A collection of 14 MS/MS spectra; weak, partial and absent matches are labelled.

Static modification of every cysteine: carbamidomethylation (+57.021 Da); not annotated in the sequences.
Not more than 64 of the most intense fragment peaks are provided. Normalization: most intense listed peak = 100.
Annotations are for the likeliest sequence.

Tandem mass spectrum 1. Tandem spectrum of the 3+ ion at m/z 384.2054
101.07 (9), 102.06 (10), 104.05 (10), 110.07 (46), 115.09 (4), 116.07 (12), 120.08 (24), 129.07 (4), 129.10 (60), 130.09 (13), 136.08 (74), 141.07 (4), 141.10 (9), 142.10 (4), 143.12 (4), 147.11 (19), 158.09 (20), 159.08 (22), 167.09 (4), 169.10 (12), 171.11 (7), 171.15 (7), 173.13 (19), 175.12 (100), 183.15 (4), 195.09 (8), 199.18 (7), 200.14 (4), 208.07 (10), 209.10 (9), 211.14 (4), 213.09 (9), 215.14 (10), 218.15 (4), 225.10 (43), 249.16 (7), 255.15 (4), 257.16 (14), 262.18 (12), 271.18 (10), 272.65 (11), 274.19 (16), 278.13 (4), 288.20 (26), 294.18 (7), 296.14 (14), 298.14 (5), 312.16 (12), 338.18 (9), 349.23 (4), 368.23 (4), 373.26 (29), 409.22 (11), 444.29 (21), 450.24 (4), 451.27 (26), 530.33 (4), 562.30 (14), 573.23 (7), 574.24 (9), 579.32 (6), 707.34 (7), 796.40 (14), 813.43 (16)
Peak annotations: 175.12 [y1 +R]; 288.20 [y2 +L]; 451.27 [y3 +Y]; 579.32 [y4 +Q]; 813.43 [y6 +AY]; 338.18 [b3 +LSH]; 409.22 [b4 +A]; 158.09 [y1-NH3]; 271.18 [y2-NH3]; 562.30 [y4-NH3]; 796.40 [y6-NH3]; 173.13 [a2]; 209.10 [int(HA)]; 225.10 [int(SH)]; 278.13 [int(SHA-H2O)]; 296.14 [int(SHA)]; 101.07 [immonium Q]; 110.07 [immonium H]; 136.08 [immonium Y]
What it could be: {"LSHAYQYLR": 0.99}
Molecular formula: C53H79N15O14
Matched intensity: 50%
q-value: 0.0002
Protein: 4-nitrophenylphosphatase (NCU00088, Q7RYN9)
Residues: 175-183
Taxon: Neurospora crassa
Precursor neutral mass: 1149.594 Da

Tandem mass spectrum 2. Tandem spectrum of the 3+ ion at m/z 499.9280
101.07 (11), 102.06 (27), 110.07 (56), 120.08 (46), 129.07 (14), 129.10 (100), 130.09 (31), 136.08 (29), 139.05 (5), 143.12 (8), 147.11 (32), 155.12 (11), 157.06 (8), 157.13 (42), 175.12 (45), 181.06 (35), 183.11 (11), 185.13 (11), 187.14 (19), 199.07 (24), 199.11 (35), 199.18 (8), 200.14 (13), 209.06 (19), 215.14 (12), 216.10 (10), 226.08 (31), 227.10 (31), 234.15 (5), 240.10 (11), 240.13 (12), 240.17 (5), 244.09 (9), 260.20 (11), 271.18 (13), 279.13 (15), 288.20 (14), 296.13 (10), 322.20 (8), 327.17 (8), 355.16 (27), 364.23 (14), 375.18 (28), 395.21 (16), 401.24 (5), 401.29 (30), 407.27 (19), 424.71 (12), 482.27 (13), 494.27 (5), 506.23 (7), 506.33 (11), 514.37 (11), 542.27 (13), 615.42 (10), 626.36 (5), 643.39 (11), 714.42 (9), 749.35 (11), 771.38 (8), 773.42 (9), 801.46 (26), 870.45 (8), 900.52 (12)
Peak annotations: 147.11 [y1 +K]; 260.20 [y2 +L]; 407.27 [y3 +F]; 506.33 [y4 +V]; 643.39 [y5 +H]; 322.20 [y5 2+]; 714.42 [y6 +A]; 801.46 [y7 +S]; 401.24 [y7 2+]; 900.52 [y8 +V]; 244.09 [b2 +EN]; 129.10 [y1-H2O]; 130.09 [y1-NH3]; 626.36 [y5-NH3]; 226.08 [b2-H2O]; 102.06 [a1]; 216.10 [a2]; 296.13 [int(SAH)]; 355.16 [int(PEQ)]; 395.21 [int(VSAH)]; 101.07 [immonium Q]; 110.07 [immonium H]; 120.08 [immonium F]
What it could be: {"ENPEQVSAHVFLK": 0.99}
Molecular formula: C67H104N18O21
Matched intensity: 45%
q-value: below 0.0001
Protein: nitric oxide dioxygenase (NCU10051, Q7S074)
Residues: 375-387
Taxon: Neurospora crassa
Precursor neutral mass: 1496.762 Da

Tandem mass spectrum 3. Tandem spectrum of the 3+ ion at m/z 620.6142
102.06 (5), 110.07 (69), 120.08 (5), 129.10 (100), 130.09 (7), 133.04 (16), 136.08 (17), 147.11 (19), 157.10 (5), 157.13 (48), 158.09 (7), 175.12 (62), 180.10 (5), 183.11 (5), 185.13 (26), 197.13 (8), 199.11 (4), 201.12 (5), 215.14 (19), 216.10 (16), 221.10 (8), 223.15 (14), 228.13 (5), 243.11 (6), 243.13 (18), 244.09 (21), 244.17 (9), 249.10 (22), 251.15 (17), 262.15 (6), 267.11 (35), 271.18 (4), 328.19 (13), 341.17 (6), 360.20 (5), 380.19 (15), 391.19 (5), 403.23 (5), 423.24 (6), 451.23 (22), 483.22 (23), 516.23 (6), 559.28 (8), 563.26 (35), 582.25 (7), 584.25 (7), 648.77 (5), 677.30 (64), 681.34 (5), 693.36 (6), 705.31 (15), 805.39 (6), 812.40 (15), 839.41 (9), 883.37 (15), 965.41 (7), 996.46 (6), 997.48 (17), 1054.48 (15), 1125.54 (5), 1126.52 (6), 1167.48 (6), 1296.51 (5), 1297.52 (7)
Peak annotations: 175.12 [y1 +R]; 403.23 [y3 +LD]; 563.26 [y4 +C]; 677.30 [y5 +N]; 805.39 [y6 +K]; 483.22 [y7 2+ +C]; 1167.48 [y9 +SD]; 584.25 [y9 2+]; 648.77 [y10 2+ +E]; 705.31 [y11 2+ +L]; 516.23 [y12 3+ +H]; 185.13 [b2 +AL]; 451.23 [b4 +EH]; 693.36 [b6 +LE]; 158.09 [y1-NH3]; 157.13 [a2]; 423.24 [a4]; 215.14 [int(LE-CO)]; 223.15 [int(HL-CO)]; 243.13 [int(LE)]; 249.10 [int(EH-H2O)]; 251.15 [int(HL)]; 267.11 [int(EH)]; 380.19 [int(LEH)]; 102.06 [immonium E]; 110.07 [immonium H]; 133.04 [immonium C(cam)]
What it could be: {"ALEHLESDCKNCLDR": 0.99}
Molecular formula: C74H122N24O28S2
Matched intensity: 58%
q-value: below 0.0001
Protein: NMDA receptor-regulated protein 1 (NCU07936, Q7S9Y2)
Residues: 206-220
Taxon: Neurospora crassa
Precursor neutral mass: 1858.821 Da

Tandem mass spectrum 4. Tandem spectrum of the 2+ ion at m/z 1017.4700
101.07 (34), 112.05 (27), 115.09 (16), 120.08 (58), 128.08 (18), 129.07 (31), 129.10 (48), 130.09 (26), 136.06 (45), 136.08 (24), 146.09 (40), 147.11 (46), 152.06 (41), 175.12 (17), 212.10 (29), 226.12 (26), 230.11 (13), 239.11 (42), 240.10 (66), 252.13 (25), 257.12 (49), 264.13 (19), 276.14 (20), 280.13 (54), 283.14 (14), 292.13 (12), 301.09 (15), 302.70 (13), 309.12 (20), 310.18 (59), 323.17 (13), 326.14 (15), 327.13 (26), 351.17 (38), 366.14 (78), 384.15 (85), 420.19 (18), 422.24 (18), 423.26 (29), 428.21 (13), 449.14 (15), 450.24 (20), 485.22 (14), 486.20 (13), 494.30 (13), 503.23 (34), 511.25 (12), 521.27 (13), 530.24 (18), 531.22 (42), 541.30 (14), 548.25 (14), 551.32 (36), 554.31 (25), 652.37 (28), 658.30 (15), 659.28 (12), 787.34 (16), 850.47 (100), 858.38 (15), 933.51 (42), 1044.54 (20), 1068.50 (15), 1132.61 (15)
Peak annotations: 147.11 [y1 +K]; 310.18 [y2 +Y]; 423.26 [y3 +L]; 494.30 [y4 +A]; 551.32 [y5 +G]; 652.37 [y6 +T]; 850.47 [y8 +PT]; 257.12 [b2 +QQ]; 548.25 [b5 +SGF]; 129.10 [y1-H2O]; 130.09 [y1-NH3]; 933.51 [y9-H3PO4]; 1132.61 [y11-H3PO4]; 239.11 [b2-H2O]; 240.10 [b2-NH3]; 326.14 [b3-H2O]; 327.13 [b3-NH3]; 384.15 [b4-NH3]; 530.24 [b5-H2O]; 531.22 [b5-NH3]; 658.30 [b6-H2O]; 659.28 [b6-NH3]; 787.34 [b7-NH3]; 858.38 [b8-NH3]; 101.07 [a1]; 129.07 [int(GA)]; 212.10 [int(TGA-H2O)]; 230.11 [int(TGA)]; 276.14 [int(FQ)]; 292.13 [int(SGF)]; 420.19 [int(QSGF)]; 428.21 [int(PTTGA)]; 120.08 [immonium F]; 136.08 [immonium Y]
What it could be: {"QQSGFQQAQT[Phospho]PTTGALYK": 0.99}
Molecular formula: C85H133N24O32P
Matched intensity: 60%
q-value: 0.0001
Protein: C6 transcription factor (NCU00155, Q7RXQ3)
Residues: 882-899
Taxon: Neurospora crassa
Precursor neutral mass: 2032.925 Da

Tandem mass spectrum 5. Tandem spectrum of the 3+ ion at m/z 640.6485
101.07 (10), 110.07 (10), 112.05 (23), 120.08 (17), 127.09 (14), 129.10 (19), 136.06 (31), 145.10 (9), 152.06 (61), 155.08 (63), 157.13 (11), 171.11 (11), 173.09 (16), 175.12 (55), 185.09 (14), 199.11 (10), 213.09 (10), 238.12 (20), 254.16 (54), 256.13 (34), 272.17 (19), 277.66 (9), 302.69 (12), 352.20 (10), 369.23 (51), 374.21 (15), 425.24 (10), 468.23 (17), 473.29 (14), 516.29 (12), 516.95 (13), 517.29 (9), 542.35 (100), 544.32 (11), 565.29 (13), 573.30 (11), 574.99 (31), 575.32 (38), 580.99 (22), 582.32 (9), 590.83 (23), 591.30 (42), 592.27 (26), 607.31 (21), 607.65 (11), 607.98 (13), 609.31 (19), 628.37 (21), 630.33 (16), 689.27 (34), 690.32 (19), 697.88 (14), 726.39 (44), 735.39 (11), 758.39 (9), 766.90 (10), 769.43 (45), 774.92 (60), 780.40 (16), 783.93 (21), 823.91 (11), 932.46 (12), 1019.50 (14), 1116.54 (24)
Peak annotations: 175.12 [y1 +R]; 374.21 [y4 +AGA]; 473.29 [y5 +V]; 544.32 [y6 +A]; 769.43 [y8 +PQ]; 690.32 [y13 2+]; 823.91 [y16 2+ +PGL]; 173.09 [b2 +AT]; 697.88 [y14-H3PO4 2+]; 726.39 [y15-H3PO4 2+]; 774.92 [y16-H3PO4 2+]; 155.08 [b2-H2O]; 256.13 [b3-H2O]; 145.10 [a2]; 607.98 [parent-H3PO4 3+]; 101.07 [immonium Q]
What it could be: {"ATTPGLTGRES[Phospho]PQAVAGAR": 0.90, "ATTPGLT[Phospho]GRESPQAVAGAR": 0.05}
The doubt is over which residue is modified.
Molecular formula: C76H131N26O30P
Matched intensity: 30%
Protein: Karyogamy protein (NCU08600, Q7SDG2)
Residues: 1160-1178
Taxon: Neurospora crassa
Precursor neutral mass: 1918.924 Da

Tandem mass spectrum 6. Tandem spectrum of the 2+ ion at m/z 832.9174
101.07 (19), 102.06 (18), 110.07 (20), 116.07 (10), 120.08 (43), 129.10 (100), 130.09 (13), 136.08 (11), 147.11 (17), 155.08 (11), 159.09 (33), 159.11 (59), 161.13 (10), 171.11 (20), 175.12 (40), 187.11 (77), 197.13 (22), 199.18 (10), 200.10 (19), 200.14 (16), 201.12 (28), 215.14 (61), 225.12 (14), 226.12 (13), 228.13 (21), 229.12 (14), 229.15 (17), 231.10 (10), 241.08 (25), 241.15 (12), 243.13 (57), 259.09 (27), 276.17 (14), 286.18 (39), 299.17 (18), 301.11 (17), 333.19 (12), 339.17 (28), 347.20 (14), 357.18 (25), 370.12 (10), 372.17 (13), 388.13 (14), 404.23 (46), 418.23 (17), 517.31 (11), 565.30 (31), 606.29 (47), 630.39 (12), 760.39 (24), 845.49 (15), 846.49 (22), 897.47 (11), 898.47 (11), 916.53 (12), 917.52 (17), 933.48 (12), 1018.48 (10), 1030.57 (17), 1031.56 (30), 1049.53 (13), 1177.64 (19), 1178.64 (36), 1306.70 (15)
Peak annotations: 147.11 [y1 +K]; 606.29 [y5]; 243.13 [b2 +EL]; 357.18 [b3 +N]; 129.10 [y1-H2O]; 130.09 [y1-NH3]; 225.12 [b2-H2O]; 339.17 [b3-H2O]; 102.06 [a1]; 215.14 [a2]
What it could be: {"ELNILSEM[Oxidation]LPCTTK": 0.90}
Molecular formula: C70H121N17O25S2
Matched intensity: 25%
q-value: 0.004
Protein: GMP synthase [glutamine-hydrolyzing] (gua-3, Q7S4T9)
Residues: 36-49
Taxon: Neurospora crassa
Precursor neutral mass: 1663.820 Da

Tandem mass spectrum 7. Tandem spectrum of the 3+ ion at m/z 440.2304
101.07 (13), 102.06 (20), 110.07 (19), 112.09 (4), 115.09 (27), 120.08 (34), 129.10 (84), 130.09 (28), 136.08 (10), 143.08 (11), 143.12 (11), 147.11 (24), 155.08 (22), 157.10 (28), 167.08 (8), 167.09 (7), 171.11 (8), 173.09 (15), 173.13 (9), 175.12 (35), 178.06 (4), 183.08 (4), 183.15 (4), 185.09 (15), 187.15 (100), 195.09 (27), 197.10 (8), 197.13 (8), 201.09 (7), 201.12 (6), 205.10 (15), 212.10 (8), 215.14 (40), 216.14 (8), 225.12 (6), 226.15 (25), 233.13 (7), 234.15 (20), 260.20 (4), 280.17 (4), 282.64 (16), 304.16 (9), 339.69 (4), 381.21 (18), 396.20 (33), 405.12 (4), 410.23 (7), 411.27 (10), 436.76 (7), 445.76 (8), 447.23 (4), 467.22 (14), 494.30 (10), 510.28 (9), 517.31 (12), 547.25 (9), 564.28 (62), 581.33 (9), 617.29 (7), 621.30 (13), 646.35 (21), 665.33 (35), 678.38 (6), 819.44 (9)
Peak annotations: 147.11 [y1 +K]; 260.20 [y2 +I]; 494.30 [y4 +PH]; 819.44 [y7 +PNN]; 410.23 [y7 2+]; 143.08 [b2 +AA]; 129.10 [y1-H2O]; 130.09 [y1-NH3]; 115.09 [a2]; 102.06 [immonium E]; 110.07 [immonium H]
What it could be: {"AAELDPNNPHIK": 0.90}
Molecular formula: C57H91N17O19
Matched intensity: 23%
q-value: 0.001
Protein: RCM-1 (rcm-1, V5INE2)
Residues: 389-400
Taxon: Neurospora crassa
Precursor neutral mass: 1317.669 Da

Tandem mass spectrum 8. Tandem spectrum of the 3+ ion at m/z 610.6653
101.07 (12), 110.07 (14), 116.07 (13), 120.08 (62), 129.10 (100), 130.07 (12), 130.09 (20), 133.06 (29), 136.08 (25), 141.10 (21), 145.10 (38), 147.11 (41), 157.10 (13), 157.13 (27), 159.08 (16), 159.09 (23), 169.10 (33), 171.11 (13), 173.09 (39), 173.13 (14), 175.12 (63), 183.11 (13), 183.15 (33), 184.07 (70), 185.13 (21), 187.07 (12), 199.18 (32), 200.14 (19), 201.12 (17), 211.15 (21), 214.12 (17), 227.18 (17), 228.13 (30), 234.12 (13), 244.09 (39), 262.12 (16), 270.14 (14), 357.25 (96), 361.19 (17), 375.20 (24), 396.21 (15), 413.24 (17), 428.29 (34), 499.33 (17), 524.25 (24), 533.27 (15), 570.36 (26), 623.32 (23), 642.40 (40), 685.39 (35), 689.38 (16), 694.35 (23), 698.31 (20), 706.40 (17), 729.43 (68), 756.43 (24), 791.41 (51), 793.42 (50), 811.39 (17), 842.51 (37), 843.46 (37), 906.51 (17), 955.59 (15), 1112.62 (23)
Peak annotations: 175.12 [y1 +R]; 706.40 [y6]; 793.42 [y7 +S]; 906.51 [y8 +L]; 244.09 [b2 +DQ]; 698.31 [b7]; 811.39 [b8 +L]; 642.40 [y6-CH4SO]; 689.38 [y6-NH3]; 729.43 [y7-CH4SO]; 842.51 [y8-CH4SO]; 955.59 [y9-CH4SO]; 101.07 [immonium Q]
What it could be: {"DQANPTALLLSGTM[Oxidation]LLR": 0.90}
Molecular formula: C78H136N22O26S
Matched intensity: 23%
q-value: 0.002
Protein: Isocitrate dehydrogenase [NAD] subunit 1, mitochondrial (tca-6, Q7SFV4)
Residues: 319-335
Taxon: Neurospora crassa
Precursor neutral mass: 1828.974 Da
Probable second peptide in the scan: ALLDILDEGVPAVYADR/3 at m/z 610.66, with 185.13 [b2]; 361.19 [y3]; 413.24 [b4]; 524.25 [y4]; 623.32 [y5]; 694.35 [y6]; 791.41 [y7]

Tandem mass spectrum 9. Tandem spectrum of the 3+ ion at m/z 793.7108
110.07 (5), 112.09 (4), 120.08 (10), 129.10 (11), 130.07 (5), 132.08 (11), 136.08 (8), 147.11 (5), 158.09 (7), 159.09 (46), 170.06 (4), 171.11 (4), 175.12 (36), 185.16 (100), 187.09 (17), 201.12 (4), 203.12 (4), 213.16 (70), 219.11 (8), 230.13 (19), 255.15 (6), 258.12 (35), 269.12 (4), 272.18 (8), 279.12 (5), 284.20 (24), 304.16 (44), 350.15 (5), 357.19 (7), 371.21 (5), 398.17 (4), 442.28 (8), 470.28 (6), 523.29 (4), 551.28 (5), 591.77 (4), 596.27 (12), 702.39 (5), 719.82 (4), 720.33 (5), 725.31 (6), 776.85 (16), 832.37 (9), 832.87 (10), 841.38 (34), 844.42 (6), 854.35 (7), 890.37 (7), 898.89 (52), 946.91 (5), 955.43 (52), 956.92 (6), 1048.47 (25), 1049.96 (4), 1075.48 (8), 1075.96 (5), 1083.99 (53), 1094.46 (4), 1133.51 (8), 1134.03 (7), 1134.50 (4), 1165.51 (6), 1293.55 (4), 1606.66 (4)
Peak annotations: 175.12 [y1 +R]; 304.16 [y2 +E]; 596.27 [y4 +YE]; 725.31 [y5 +E]; 854.35 [y6 +E]; 591.77 [y9 2+ +ATR]; 776.85 [y12 2+ +NQQ]; 841.38 [y13 2+ +E]; 898.89 [y14 2+ +D]; 955.43 [y15 2+ +L]; 1048.47 [y16 2+ +W]; 1083.99 [y17 2+ +A]; 1133.51 [y18 2+ +V]; 213.16 [b2 +IV]; 284.20 [b3 +A]; 470.28 [b4 +W]; 158.09 [y1-NH3]; 1165.51 [y9-NH3]; 832.37 [y13-H2O 2+]; 890.37 [y14-NH3 2+]; 946.91 [y15-NH3 2+]; 1075.48 [y17-NH3 2+]; 185.16 [a2]; 442.28 [a4]; 171.11 [int(VA)]; 230.13 [int(AW-CO)]; 258.12 [int(AW)]; 357.19 [int(VAW)]; 371.21 [int(AWL)]; 112.09 [immonium R-NH3]; 136.08 [immonium Y]; 159.09 [immonium W]; 832.87 [y13-H2O 2+ isotope]
What it could be: {"IVAWLDENQQATREEYEER": 0.99}
Molecular formula: C102H155N29O37
Matched intensity: 80%
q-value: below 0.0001
Protein: Heat shock 70 kDa protein (hsps-1, Q01233)
Residues: 576-594
Taxon: Neurospora crassa
Precursor neutral mass: 2378.111 Da

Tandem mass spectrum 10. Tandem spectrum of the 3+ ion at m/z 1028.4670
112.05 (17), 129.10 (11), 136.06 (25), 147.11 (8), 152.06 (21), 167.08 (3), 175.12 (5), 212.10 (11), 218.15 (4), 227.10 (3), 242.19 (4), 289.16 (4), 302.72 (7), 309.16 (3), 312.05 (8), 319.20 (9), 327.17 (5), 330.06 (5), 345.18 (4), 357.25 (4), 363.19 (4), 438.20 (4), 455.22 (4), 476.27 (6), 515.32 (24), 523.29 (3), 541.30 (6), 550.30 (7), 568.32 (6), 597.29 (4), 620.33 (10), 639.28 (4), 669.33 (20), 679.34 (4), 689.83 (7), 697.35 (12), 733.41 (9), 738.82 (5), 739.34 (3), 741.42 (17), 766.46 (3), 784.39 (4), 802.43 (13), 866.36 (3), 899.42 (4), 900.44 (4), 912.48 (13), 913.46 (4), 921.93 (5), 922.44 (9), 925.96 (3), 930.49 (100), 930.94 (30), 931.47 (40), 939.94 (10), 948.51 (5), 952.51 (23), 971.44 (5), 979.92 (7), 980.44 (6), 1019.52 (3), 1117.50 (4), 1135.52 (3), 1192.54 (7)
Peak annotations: 147.11 [y1 +K]; 218.15 [y2 +A]; 319.20 [y3 +T]; 515.32 [y5 +PV]; 741.42 [y7 +PE]; 952.51 [y9 +PN]; 925.96 [y18 2+]; 242.19 [b2 +KL]; 639.28 [b5 +S[Phospho]TE]; 129.10 [y1-H2O]; 541.30 [b5-H3PO4]
What it could be: {"KLS[Phospho]TEPTQST[Phospho]PPTTAESSQPNPEPVTAK": 0.30, "KLST[Phospho]EPTQST[Phospho]PPTTAESSQPNPEPVTAK": 0.15, "KLS[Phospho]TEPTQS[Phospho]TPPTTAESSQPNPEPVTAK": 0.10, "KLST[Phospho]EPTQS[Phospho]TPPTTAESSQPNPEPVTAK": 0.05}
The doubt is over which residue is modified.
Precursor neutral mass: 3082.379 Da

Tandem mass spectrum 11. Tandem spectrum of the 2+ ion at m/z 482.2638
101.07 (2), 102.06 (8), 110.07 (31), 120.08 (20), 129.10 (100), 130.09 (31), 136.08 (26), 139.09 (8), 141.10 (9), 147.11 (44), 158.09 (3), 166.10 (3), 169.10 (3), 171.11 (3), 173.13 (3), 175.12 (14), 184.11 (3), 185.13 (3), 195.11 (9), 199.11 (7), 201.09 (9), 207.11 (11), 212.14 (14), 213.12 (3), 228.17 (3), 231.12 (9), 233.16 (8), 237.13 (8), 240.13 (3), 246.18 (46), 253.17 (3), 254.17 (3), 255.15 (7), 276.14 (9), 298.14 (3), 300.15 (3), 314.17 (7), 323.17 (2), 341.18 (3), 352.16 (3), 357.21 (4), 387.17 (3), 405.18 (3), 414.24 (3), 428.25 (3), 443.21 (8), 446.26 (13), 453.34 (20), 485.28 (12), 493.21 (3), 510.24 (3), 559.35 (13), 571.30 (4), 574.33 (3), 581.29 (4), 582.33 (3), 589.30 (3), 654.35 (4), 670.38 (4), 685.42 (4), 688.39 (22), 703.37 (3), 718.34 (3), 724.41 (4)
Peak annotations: 147.11 [y1 +K]; 246.18 [y2 +V]; 446.26 [y4 +AE]; 559.35 [y5 +I]; 688.39 [y6 +E]; 276.14 [b2 +M[Oxidation]K]; 405.18 [b3 +E]; 589.30 [b5 +IA]; 718.34 [b6 +E]; 129.10 [y1-H2O]; 130.09 [y1-NH3]; 228.17 [y2-H2O]; 357.21 [y3-H2O]; 428.25 [y4-H2O]; 670.38 [y6-H2O]; 212.14 [b2-CH4SO]; 341.18 [b3-CH4SO]; 387.17 [b3-H2O]; 654.35 [b6-CH4SO]; 300.15 [int(AEV)]; 314.17 [int(EIA)]; 443.21 [int(EIAE)]; 102.06 [immonium E]
What it could be: {"M[Oxidation]KEIAEVK": 0.99}
Molecular formula: C41H74N10O14S
Matched intensity: 55%
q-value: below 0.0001
Protein: non-chaperonin molecular chaperone ATPase (hsp70-2, Q7RW06)
Residues: 131-138
Taxon: Neurospora crassa
Precursor neutral mass: 962.513 Da

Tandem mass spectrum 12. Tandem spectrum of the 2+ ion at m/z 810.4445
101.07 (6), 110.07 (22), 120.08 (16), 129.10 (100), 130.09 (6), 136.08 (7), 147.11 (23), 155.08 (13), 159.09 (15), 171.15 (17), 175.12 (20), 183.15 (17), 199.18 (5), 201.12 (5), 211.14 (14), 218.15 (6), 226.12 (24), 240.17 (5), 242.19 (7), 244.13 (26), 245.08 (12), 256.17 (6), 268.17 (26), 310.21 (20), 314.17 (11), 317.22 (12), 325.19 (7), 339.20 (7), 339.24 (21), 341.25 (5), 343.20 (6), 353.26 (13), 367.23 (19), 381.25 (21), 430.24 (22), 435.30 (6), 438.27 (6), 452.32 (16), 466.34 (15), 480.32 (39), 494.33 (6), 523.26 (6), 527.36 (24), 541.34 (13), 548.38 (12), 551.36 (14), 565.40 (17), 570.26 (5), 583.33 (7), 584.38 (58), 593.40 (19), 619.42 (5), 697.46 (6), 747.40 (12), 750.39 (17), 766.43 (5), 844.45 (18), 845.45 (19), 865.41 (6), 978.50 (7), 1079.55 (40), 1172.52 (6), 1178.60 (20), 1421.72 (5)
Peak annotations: 175.12 [y1 +R]; 523.26 [y5]; 750.39 [y7 +QV]; 865.41 [y8 +D]; 978.50 [y9 +L]; 1079.55 [y10 +T]; 1178.60 [y11 +V]; 1421.72 [y13 +DK]; 314.17 [b3 +VVD]; 541.34 [b5 +KV]; 171.15 [a2]; 101.07 [immonium Q]; 136.08 [immonium Y]
What it could be: {"VVDKVTLDQVYGGAR": 0.99}
Molecular formula: C71H118N20O23
Matched intensity: 18%
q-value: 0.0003
Protein: Citrate synthase, mitochondrial (cit-1, P34085)
Residues: 64-78
Taxon: Neurospora crassa
Precursor neutral mass: 1618.874 Da

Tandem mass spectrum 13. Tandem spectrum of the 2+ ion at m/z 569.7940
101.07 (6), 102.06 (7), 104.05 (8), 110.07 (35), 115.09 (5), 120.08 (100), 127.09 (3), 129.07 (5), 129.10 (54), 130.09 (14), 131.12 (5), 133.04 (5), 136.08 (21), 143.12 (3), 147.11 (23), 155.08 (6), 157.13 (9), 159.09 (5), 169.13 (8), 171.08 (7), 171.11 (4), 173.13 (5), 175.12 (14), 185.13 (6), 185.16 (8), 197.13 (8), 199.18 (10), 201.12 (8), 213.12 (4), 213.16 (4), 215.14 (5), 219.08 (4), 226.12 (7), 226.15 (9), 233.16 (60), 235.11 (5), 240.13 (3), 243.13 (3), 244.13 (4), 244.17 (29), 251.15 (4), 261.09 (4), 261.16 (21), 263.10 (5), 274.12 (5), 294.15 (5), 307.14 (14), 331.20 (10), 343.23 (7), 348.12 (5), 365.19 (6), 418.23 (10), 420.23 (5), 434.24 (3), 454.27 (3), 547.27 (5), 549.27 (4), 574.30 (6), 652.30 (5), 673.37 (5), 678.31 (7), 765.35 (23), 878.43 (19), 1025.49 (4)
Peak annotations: 147.11 [y1 +K]; 244.17 [y2 +P]; 331.20 [y3 +S]; 418.23 [y4 +S]; 547.27 [y5 +E]; 678.31 [y6 +M]; 765.35 [y7 +S]; 878.43 [y8 +L]; 261.16 [b2 +LF]; 129.10 [y1-H2O]; 130.09 [y1-NH3]; 226.15 [y2-H2O]; 233.16 [a2]; 173.13 [int(LS-CO)]; 201.12 [int(LS)]; 219.08 [int(SM)]; 261.09 [int(ME)]; 348.12 [int(SME)]; 102.06 [immonium E]; 104.05 [immonium M]; 120.08 [immonium F]
What it could be: {"LFLSMESSPK": 0.99}
Molecular formula: C51H83N11O16S
Matched intensity: 59%
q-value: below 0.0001
Protein: Dynein heavy chain, cytoplasmic (ro-1, P45443)
Residues: 4118-4127
Taxon: Neurospora crassa
Precursor neutral mass: 1137.573 Da

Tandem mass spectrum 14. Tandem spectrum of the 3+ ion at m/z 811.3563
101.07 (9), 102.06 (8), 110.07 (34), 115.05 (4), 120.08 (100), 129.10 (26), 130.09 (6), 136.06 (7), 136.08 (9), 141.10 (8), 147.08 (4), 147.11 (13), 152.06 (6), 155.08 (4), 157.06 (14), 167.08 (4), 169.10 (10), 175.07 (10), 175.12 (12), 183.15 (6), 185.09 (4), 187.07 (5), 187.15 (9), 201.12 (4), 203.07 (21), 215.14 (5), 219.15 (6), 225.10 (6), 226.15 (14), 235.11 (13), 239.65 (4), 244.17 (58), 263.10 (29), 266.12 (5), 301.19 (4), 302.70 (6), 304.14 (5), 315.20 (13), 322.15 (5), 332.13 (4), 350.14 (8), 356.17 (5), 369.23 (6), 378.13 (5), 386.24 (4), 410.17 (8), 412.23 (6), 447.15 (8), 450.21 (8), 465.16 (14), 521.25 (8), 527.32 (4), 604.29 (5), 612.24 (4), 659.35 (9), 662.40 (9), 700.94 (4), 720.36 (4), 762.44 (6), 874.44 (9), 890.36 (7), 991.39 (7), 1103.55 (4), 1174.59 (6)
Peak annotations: 147.11 [y1 +K]; 244.17 [y2 +P]; 315.20 [y3 +A]; 386.24 [y4 +A]; 203.07 [b2 +SD]; 350.14 [b3 +F]; 465.16 [b4 +D]; 612.24 [b5 +F]; 129.10 [y1-H2O]; 130.09 [y1-NH3]; 226.15 [y2-H2O]; 659.35 [y7-H3PO4]; 874.44 [y9-H3PO4]; 1103.55 [y11-H3PO4]; 1174.59 [y12-H3PO4]; 720.36 [y14-H3PO4 2+]; 332.13 [b3-H2O]; 447.15 [b4-H2O]; 175.07 [a2]; 141.10 [int(AP-CO)]; 167.08 [int(PS-H2O)]; 169.10 [int(AP)]; 185.09 [int(PS)]; 225.10 [int(SH)]; 235.11 [int(DF-CO)]; 263.10 [int(DF)]; 266.12 [int(HQ)]; 322.15 [int(PSH)]; 378.13 [int(DFD)]; 410.17 [int(FDF)]; 450.21 [int(PSHQ)]; 521.25 [int(PSHQA)]; 101.07 [immonium Q]; 110.07 [immonium H]; 120.08 [immonium F]
What it could be: {"SDFDFVPSHQATQSQGS[Phospho]FAAPK": 0.65, "SDFDFVPSHQATQS[Phospho]QGSFAAPK": 0.30}
The doubt is over which residue is modified.
Protein: EF hand domain-containing protein (NCU09469, Q7SC12)
Residues: 1147-1168
Taxon: Neurospora crassa
Precursor neutral mass: 2431.047 Da

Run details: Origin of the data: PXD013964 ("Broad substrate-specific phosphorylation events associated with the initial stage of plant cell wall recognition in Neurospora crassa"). This sample is of Neurospora crassa origin. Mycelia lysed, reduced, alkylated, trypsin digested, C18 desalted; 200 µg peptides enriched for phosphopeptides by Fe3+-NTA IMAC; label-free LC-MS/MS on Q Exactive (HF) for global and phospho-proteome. Peptides were produced with trypsin as the protease.